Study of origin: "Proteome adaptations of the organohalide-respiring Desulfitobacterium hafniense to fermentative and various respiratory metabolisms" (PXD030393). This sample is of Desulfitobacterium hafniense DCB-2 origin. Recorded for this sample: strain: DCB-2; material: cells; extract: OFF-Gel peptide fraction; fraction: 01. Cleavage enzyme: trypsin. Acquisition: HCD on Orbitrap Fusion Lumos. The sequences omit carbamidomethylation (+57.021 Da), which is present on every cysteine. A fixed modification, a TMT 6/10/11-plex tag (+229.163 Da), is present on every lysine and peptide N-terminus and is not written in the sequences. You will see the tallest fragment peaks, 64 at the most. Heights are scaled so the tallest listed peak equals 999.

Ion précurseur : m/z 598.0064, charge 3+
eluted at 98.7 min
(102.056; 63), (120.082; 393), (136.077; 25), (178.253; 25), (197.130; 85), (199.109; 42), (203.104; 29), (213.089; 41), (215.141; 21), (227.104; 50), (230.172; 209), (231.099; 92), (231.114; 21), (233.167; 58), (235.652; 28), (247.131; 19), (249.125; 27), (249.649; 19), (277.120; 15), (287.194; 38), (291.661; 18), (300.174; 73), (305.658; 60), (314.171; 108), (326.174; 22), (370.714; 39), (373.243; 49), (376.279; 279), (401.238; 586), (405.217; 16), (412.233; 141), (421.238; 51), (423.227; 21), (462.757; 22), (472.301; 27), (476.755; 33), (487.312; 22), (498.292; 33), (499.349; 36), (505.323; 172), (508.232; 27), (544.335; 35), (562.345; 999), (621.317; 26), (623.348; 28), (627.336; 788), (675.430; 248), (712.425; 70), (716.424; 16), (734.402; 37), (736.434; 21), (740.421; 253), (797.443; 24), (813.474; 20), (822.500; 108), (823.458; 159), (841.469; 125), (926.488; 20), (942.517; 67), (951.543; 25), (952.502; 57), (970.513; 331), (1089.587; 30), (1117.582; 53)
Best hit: GNPELTEFLGEK - firm
Elemental formula: C75[13C]8H132N16[15N]2O25; Calculated mass: 1790.9820 Da; Precursor error: +8.6 ppm; Matched intensity: 84%; Cleavages seen: 11 of 11; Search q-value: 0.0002; Species: Desulfitobacterium hafniense; Measured neutral mass: 1790.997 Da
Peak identities: 376.279 is y1, 505.323 is y2, 562.345 is y3, 675.430 is y4, 822.500 is y5, 951.543 is y6, 287.194 is b1, 401.238 is b2, 498.292 is b3, 627.336 is b4, 740.421 is b5, 841.469 is b6, 970.513 is b7, 1117.582 is b8, 487.312 is y2-H2O, 544.335 is y3-H2O, 823.458 is b6-H2O, 952.502 is b7-H2O, 373.243 is a2, 712.425 is a5, 813.474 is a6, 942.517 is a7, 1089.587 is a8, 197.130 is LT-H2O internal, 199.109 is PE-CO internal, 203.104 is TE-CO internal, 213.089 is TE-H2O internal, 215.141 is LT internal, 227.104 is PE internal, 231.099 is TE internal, 249.125 is EF-CO internal, 277.120 is EF internal, 102.056 is imm E, 120.082 is imm F, 230.172 is tag ion